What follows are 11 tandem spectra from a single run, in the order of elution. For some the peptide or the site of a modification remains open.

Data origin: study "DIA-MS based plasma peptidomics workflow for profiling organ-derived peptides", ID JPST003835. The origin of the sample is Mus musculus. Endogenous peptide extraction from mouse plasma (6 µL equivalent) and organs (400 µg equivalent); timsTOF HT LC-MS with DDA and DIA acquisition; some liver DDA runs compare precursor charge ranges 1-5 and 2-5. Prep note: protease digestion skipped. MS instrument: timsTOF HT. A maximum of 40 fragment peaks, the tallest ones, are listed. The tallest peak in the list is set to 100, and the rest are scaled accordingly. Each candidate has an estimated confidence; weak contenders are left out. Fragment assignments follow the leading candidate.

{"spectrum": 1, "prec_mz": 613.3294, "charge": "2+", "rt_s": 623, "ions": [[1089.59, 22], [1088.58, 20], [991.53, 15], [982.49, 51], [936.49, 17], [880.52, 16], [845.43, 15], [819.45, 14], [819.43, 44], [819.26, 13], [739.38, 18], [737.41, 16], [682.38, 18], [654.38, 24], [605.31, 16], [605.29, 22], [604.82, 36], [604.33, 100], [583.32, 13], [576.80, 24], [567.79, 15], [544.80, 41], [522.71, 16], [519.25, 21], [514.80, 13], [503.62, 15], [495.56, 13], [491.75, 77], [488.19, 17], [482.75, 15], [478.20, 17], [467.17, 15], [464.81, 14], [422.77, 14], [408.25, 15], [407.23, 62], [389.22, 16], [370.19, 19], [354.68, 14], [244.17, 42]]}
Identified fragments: 604.33 = prec-H2O^2; 491.75 = b8^2; 407.23 = y3; 982.49 = b8; 819.43 = b7; 244.17 = y2; 544.80 = y9^2; 604.82 = prec-NH3^2; 1089.59 = y9 M+1; 1088.58 = y9; 991.53 = y8
Proposed peptide: HPSRMPIYPK
ID confidence: 0.90
Competing matches: nothing close
PTMs: none
Elemental formula: C56H88N16O13S
Error: +0.4 ppm
From protein: Bile salt-activated lipase (Cel, Q64285)
Taxon: Mus musculus
Observed mass: 1224.644 Da
Order taken from the database: S3-I7, P9-K10

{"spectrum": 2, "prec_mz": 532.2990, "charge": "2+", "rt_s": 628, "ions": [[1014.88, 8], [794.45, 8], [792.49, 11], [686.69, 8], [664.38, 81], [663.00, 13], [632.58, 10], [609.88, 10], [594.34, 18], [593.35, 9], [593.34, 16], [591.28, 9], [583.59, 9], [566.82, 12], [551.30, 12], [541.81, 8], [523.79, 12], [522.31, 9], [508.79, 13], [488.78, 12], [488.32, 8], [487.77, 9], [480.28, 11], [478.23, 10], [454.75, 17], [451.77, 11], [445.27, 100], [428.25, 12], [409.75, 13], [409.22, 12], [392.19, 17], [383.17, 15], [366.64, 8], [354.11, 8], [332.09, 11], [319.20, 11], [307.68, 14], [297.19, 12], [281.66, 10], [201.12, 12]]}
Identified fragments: 664.38 = b7; 593.34 = b6; 523.79 = prec-NH3^2; 409.22 = b4; 201.12 = b2; 522.31 = b5
Proposed peptide: VTAHLAAAGPVG
ID confidence: 0.90
Competing matches: SSPKAALRYA, 0.05
Different peptides fit this precursor.
PTMs: none
Elemental formula: C47H78N14O14
Error: +1.2 ppm
From protein: Nuclear respiratory factor 1 (Nrf1, Q9WU00)
Taxon: Mus musculus
Observed mass: 1062.583 Da
Order taken from the database: V1-T2, A3-H4, A8-G12

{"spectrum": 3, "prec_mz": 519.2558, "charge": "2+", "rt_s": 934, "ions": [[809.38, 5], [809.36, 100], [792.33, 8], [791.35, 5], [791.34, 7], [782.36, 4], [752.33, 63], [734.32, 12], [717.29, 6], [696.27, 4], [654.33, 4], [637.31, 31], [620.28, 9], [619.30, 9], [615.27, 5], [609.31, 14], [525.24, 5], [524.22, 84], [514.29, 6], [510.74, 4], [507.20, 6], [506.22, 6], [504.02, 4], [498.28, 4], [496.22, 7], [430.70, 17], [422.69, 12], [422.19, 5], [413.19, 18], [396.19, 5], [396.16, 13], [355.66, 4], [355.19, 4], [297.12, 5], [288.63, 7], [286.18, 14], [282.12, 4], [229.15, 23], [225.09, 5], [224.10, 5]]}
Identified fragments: 809.36 = b8; 524.22 = b5; 752.33 = b7; 637.31 = b6; 229.15 = y2; 286.18 = y3; 396.16 = b4; 734.32 = b7-H2O; 619.30 = b6-H2O; 620.28 = b6-NH3; 792.33 = b8-NH3; 791.34 = b8-H2O; 496.22 = a5; 514.29 = y5; 507.20 = b5-NH3; 506.22 = b5-H2O; 225.09 = b2; 510.74 = prec-NH3^2; 282.12 = b3
Proposed peptide: HSGNQLDGPI
ID confidence: 0.99
Competing matches: nothing close
PTMs: none
Elemental formula: C43H68N14O16
Error: +3.2 ppm
From protein: Zymogen granule membrane protein 16 (Zg16, Q8K0C5)
Taxon: Mus musculus
Observed mass: 1036.497 Da
Order taken from the database: H1-S2, P9-I10

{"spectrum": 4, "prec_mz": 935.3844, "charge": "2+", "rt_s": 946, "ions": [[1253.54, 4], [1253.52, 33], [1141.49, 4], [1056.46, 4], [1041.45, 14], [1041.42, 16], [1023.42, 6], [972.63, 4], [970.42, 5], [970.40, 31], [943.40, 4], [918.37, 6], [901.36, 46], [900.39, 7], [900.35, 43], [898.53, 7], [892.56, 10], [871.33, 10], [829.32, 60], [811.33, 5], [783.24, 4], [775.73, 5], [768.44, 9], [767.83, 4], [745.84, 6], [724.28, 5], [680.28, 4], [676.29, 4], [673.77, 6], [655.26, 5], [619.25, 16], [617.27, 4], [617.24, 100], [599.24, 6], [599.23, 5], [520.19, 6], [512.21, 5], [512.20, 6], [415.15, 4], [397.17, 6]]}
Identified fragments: 617.24 = y6; 829.32 = y8; 901.36 = y9 M+1; 900.35 = y9; 1253.52 = b12; 970.40 = b9; 1041.45 = b10; 871.33 = b8; 1023.42 = b10-H2O; 397.17 = internal DPPS; 520.19 = y5; 599.23 = y6-H2O; 724.28 = b7-H2O; 655.26 = b6; 415.15 = internal PSDD
Proposed peptide: TPPEDDSEVAPDPPSDDS
ID confidence: 0.90
Competing matches: nothing close
PTMs: none
Elemental formula: C76H112N18O37
Error: +5.7 ppm
From protein: Bile salt-activated lipase (Cel, Q64285)
Taxon: Mus musculus
Observed mass: 1868.754 Da
Order taken from the database: T1-D6, S7-E8, P11-D12, P14-S18

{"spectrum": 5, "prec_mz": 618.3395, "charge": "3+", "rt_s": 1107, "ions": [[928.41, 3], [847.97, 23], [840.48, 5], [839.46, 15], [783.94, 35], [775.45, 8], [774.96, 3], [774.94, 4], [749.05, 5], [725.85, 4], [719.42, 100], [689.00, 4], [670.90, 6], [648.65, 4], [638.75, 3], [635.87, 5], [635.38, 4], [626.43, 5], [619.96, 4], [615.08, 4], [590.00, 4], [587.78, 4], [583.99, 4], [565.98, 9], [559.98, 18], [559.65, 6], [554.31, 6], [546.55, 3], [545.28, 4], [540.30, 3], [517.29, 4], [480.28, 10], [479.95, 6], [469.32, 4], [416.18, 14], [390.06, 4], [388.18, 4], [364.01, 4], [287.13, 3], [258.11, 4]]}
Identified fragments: 719.42 = y13^2; 783.94 = y14^2; 847.97 = y15^2; 839.46 = y15-NH3^2; 416.18 = b4; 670.90 = y12^2; 626.43 = y5; 388.18 = a4; 258.11 = internal QE; 635.38 = y11^2; 774.94 = y14-H2O^2; 287.13 = b3
Proposed peptide: SAQEPAGAWSNKIRPIK
ID confidence: 0.90
Competing matches: nothing close
PTMs: none
Elemental formula: C82H133N25O24
Error: +0.6 ppm
From protein: Vigilin (Hdlbp, Q8VDJ3)
Taxon: Mus musculus
Observed mass: 1851.997 Da
Order taken from the database: S1-A2, G7-K12, I13-K17

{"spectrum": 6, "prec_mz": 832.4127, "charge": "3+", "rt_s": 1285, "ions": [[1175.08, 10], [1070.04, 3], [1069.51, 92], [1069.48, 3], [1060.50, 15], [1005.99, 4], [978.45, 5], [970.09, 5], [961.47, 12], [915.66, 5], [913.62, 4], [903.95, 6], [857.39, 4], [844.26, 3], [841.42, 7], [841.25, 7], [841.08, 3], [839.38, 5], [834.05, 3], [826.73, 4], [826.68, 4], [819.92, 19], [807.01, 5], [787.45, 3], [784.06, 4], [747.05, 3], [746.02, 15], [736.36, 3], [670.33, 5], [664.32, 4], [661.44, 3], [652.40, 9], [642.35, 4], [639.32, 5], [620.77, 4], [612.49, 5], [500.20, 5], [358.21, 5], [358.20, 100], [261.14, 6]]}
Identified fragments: 358.20 = y3; 1069.51 = b20^2; 819.92 = b15^2; 1060.50 = b20-H2O^2; 961.47 = b18^2; 652.40 = b6; 261.14 = y2; 903.95 = b17^2; 500.20 = internal PADSE; 839.38 = y8-H2O; 857.39 = y8; 826.73 = prec-NH3^3; 1069.48 = y10-H2O
Proposed peptide: AKPILEPDKEETGTEPADSEPLE
ID confidence: 0.90
Competing matches: nothing close
PTMs: none
Elemental formula: C107H171N25O43
Error: +8.0 ppm
From protein: Hypoxia up-regulated protein 1 (Hyou1, Q9JKR6)
Taxon: Mus musculus
Observed mass: 2494.216 Da
Order taken from the database: A1-E6, P7-E15, P16-A17, S19-E20, L22-E23

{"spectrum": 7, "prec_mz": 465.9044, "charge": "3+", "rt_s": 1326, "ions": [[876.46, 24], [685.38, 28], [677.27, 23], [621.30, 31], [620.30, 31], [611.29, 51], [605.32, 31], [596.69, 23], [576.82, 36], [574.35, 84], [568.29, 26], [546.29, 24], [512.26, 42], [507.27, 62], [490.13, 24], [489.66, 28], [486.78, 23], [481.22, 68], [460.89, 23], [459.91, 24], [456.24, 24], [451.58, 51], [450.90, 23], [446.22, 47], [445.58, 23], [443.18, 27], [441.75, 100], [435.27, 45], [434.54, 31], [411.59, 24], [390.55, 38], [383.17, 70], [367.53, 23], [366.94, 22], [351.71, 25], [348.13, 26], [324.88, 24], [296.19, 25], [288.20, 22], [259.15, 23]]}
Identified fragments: 441.75 = y6^2; 574.35 = y4-NH3; 383.17 = b3; 481.22 = b7^2; 507.27 = y7^2; 611.29 = b9^2; 435.27 = y3; 390.55 = y8^3; 576.82 = y8-NH3^2; 351.71 = y5-NH3^2; 296.19 = y4^2; 677.27 = b5; 288.20 = y2
Proposed peptide: [-17.0265]-QDRMYQRFLR
ID confidence: 0.99
Competing matches: nothing close
PTMs: cyclisation to pyroglutamate on the N-terminus
Elemental formula: C61H94N20O16S
Error: +2.6 ppm
From protein: Ribonuclease 4 (Rnase4, Q9JJH1)
Taxon: Mus musculus
Observed mass: 1394.691 Da
Order taken from the database: Q1-D2

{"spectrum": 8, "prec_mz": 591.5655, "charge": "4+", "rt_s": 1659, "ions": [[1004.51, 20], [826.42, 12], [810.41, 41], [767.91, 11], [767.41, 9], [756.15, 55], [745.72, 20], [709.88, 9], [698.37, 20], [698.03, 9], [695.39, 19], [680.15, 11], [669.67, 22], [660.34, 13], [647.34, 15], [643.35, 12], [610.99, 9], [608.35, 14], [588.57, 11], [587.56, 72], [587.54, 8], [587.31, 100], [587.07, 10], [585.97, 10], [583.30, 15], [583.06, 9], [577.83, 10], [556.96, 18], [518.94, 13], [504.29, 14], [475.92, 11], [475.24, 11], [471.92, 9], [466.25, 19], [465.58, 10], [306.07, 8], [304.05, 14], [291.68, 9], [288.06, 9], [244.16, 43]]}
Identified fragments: 587.31 = prec-NH3^4; 587.56 = prec-NH3^4 M+1; 244.16 = y2; 810.41 = y8; 669.67 = b18^3; 745.72 = y20^3; 466.25 = b8^2; 695.39 = y7; 556.96 = b14^3; 647.34 = b11^2; 583.30 = b10^2; 608.35 = y6; 643.35 = y12^2; 826.42 = b14-NH3^2; 767.91 = y14^2 M+1; 587.07 = prec-H2O^4; 585.97 = b15^3; 767.41 = y14^2
Proposed peptide: KSTRDLETFSKFLDSGGHLPK
ID confidence: 0.99
Competing matches: nothing close
PTMs: none
Elemental formula: C105H167N29O33
Error: +2.0 ppm
From protein: Protein disulfide-isomerase A2 (Pdia2, D3Z6P0)
Taxon: Mus musculus
Observed mass: 2362.233 Da
Order taken from the database: S2-E7, F12-L13, G16-H18, P20-K21

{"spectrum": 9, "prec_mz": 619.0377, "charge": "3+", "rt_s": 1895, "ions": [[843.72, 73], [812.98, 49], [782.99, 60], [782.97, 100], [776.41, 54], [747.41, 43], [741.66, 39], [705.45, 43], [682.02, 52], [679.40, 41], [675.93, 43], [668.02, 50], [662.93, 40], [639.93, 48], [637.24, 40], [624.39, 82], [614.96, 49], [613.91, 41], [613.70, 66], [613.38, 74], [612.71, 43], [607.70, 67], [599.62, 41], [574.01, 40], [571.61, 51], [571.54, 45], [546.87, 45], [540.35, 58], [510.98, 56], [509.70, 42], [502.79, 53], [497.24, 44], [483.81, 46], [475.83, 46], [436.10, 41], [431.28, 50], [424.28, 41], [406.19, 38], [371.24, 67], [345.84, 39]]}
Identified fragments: 782.97 = b15^2; 624.39 = b6; 371.24 = b3; 540.35 = b10^2; 776.41 = y8; 483.81 = b9^2; 675.93 = b13^2; 424.28 = b8-H2O^2; 406.19 = y4
Proposed peptide: TLRPGVKLTLSALVDGKS
ID confidence: 0.90
Competing matches: nothing close
PTMs: none
Elemental formula: C82H147N23O25
Error: -1.4 ppm
From protein: Non-selective voltage-gated ion channel VDAC2 (Vdac2, Q60930)
Taxon: Mus musculus
Observed mass: 1854.091 Da
Order taken from the database: T1-R3, P4-V6, K7-T9, S11-L13, G16-S18

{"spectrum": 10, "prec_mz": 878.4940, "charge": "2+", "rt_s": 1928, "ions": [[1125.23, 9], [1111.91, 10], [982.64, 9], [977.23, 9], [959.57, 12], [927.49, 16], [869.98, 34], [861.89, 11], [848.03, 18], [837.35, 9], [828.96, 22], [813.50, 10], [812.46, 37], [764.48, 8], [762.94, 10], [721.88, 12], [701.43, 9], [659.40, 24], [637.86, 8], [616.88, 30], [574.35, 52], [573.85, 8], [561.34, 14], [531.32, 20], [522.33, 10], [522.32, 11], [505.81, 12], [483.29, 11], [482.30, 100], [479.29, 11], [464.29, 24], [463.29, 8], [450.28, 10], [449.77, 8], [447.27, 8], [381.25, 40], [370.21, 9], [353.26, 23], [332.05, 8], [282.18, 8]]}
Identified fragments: 482.30 = b5; 381.25 = b4; 812.46 = b15^2; 869.98 = prec-NH3^2; 464.29 = b5-H2O; 353.26 = a4; 828.96 = y15^2; 561.34 = b6-H2O; 762.94 = b14^2; 637.86 = y11^2; 282.18 = internal PAI
Proposed peptide: VPAITPALSYNQRIVN
ID confidence: 0.90
Competing matches: nothing close
PTMs: none
Elemental formula: C79H130N22O23
Error: +3.1 ppm
From protein: Chymopasin (Ctrl, Q9ER05)
Taxon: Mus musculus
Observed mass: 1754.973 Da
Order taken from the database: P2-I4, P6-I14

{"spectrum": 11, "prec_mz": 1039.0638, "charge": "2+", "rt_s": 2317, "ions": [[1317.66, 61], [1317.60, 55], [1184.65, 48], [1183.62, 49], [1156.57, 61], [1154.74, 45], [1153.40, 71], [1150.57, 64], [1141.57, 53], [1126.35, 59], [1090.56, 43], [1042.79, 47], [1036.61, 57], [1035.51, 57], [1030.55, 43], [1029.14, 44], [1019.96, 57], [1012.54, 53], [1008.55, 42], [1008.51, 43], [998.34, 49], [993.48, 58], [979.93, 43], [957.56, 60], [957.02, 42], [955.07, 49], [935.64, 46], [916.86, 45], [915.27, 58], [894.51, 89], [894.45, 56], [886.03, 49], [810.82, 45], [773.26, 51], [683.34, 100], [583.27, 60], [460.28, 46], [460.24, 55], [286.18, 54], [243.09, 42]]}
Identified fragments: 894.51 = b8; 583.27 = b5; 460.24 = y4; 1012.54 = y9-NH3; 1183.62 = y11; 1030.55 = prec-NH3^2; 957.02 = b18-NH3^2
Proposed peptide: [-17.0265]-QEKVDVVLGPIQLQSPSKE
ID confidence: 0.60
Competing matches: nothing close
Observed mass: 2076.113 Da